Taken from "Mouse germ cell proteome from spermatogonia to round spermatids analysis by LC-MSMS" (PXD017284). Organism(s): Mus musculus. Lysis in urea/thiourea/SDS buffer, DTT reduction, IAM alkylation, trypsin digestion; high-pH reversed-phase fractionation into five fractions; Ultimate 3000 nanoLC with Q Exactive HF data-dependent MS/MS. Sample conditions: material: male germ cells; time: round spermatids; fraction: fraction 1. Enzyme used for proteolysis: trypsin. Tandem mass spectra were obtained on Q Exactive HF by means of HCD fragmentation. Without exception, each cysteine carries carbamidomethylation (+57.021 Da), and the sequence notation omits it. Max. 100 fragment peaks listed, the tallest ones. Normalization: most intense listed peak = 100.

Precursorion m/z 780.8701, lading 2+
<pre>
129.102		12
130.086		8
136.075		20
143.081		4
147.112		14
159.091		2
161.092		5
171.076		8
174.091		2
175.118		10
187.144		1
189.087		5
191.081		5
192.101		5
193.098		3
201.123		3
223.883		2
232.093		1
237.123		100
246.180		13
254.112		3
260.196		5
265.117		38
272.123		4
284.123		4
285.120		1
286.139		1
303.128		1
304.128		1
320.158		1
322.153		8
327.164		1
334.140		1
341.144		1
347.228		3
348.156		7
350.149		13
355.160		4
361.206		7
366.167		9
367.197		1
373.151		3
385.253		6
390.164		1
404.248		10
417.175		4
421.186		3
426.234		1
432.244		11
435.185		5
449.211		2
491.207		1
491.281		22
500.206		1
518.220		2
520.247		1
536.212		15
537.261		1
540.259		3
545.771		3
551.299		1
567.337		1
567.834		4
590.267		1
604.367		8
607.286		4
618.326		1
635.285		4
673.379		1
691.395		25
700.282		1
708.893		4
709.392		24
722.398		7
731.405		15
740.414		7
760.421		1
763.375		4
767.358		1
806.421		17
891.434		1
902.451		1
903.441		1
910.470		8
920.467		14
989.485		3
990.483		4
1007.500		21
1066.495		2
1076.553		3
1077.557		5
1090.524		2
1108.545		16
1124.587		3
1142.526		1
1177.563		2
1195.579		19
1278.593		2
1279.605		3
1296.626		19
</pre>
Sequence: TYTSTSNN(deam)SISGSLK
Conf.: 0.98
Other possibilities: nothing close
Molecular formula: C64H105N17O28; Monoisotopic mass: 1559.7315 Da; Error: -3.7 ppm; Explained intensity: 62%; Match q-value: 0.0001; Protein: Protein AF-10 (Mllt10, O54826); Organism: Mus musculus; Observed mass: 1559.726 Da
Matched peaks: y1 (147.112), y2 (260.196), y3 (347.228), y4 (404.248), y5 (491.281), y6 (604.367), y7 (691.395), y8 (806.421), y9 (920.467), y10 (1007.500), y11 (1108.545), y12 (1195.579), y13 (1296.626), b2 (265.117), b3 (366.167), y1-H2O (129.102), y1-NH3 (130.086), y7-H2O (673.379), y9-H2O (902.451), y9-NH3 (903.441), y10-H2O (989.485), y11-H2O (1090.524), y11-H2O²⁺ (545.771), y12-H2O (1177.563), y13-NH3 (1279.605), b3-H2O (348.156), b4-H2O (435.185), a2 (237.123), int TS-CO (161.092), int TS-H2O (171.076), int TS (189.087), int SI (201.123), int SGS (232.093), int TSN-H2O (285.120), int TSN (303.128), int STSN (390.164), Y immonium (136.075), y10-H2O M+1 (990.483)